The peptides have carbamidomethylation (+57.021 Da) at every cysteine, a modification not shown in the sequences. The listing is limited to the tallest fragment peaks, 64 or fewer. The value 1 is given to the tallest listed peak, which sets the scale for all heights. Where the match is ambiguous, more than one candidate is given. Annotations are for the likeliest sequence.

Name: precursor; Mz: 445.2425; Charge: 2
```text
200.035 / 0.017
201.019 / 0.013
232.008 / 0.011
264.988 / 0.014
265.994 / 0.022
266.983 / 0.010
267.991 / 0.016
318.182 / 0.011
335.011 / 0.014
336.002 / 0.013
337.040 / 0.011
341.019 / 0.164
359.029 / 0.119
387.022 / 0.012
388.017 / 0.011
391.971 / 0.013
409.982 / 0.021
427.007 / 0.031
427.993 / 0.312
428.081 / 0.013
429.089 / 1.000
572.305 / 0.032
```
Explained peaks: [(572.305, "y5"), (318.182, "b3 +GFI")]
Sequences that fit:
* GFIPVNDK (60%)
Precursor neutral mass: 888.470 Da

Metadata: The specimen is from Staphylococcus aureus. enzyme=trypsin. Measured on LTQ Orbitrap (CID).